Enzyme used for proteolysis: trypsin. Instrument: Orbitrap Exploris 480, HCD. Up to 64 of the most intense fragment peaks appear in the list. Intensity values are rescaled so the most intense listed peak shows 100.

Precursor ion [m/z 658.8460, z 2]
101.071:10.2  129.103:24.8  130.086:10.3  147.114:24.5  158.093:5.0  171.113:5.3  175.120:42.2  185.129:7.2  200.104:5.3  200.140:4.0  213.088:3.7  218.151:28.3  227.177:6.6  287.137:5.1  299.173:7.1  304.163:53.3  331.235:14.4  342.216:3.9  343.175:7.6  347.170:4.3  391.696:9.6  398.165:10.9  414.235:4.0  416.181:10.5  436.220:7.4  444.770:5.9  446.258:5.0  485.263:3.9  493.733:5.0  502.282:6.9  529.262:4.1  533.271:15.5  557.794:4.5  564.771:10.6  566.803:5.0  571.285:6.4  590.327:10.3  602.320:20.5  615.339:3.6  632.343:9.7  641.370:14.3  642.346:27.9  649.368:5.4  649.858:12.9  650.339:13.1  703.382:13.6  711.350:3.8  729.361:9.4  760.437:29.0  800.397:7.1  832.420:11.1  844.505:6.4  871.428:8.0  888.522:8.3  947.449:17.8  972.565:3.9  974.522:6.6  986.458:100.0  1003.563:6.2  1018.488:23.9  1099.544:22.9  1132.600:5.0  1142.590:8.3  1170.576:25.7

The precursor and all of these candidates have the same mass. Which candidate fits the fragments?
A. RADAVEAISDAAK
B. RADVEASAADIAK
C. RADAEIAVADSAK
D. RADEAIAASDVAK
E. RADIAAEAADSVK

B, i.e. RADVEASAADIAK.

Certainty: firm
Interpreted peaks:
y1-H2O 129.103
y1-NH3 130.086
y1 147.114
y2-H2O 200.140
y2 218.151
y3 331.235
b3 343.175
b8-H2O(2+) 391.696
b9(2+) 436.220
y4 446.258
b10(2+) 493.733
b5 571.285
precursor-NH3(2+) 650.339
b7-H2O 711.350
b7 729.361
b8 800.397
b9 871.428
y10 974.522
b10 986.458
b11 1099.544
y12-H2O 1142.590
b12 1170.576
Probable co-eluting peptide: VAQADEAVSVGDR (2+, m/z 658.83): b2 171.113, y1 175.120, b3 299.173, y3 347.170, y5 533.271, y6 632.343, y8 832.420, y9 947.449, y10 1018.488